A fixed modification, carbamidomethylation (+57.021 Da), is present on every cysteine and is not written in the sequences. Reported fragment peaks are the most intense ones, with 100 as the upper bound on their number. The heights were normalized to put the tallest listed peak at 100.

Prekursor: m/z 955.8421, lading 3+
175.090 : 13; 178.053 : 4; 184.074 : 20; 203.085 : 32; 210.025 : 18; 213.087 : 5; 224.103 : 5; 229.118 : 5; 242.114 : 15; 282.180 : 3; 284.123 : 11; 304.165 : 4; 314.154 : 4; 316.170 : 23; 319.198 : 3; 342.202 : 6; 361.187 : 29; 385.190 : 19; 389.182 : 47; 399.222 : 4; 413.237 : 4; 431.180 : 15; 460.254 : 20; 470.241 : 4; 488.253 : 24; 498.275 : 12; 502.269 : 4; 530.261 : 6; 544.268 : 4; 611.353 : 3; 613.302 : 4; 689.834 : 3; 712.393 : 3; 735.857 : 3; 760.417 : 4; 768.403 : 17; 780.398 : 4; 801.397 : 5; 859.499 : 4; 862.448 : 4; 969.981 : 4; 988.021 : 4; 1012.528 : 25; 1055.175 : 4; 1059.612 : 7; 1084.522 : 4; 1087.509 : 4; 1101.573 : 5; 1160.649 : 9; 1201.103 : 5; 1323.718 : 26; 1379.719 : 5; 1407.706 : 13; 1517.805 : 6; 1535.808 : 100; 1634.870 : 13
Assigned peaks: 859.499 [y7], 1059.612 [y9], 1160.649 [y10], 1323.718 [y11], 1535.808 [y13], 768.403 [y13 2+], 1634.870 [y14], 203.085 [b2], 316.170 [b3], 1517.805 [y13-H2O], 175.090 [a2], 224.103 [internal-PSG-H2O], 242.114 [internal-PSG], 304.165 [internal-GFV], 342.202 [internal-ILD], 389.182 [internal-PSGF], 413.237 [internal-AILD]
Possible identities:
  MAILDVSLPSGFVPDYTSLNELLSRK (prob. 0.90)
Formula: C129H209N31O40S
Error: +1.8 ppm
Explained intensity: 51%
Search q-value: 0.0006
Protein match: Complement C3 (LOC106569365, A0A1S3LZ12)
Residues: 1387-1412
Taxon: Salmo salar
Neutral mass: 2864.504 Da
Residues whose order the peaks leave open: M1-A2, L4-F12, P14-D15, S18-L19, N20-K26

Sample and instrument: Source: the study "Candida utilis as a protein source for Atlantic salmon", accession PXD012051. The sample is from Salmo salar. The sample: material: blood plasma. The digest was prepared with trypsin. The peptides were measured on Q Exactive.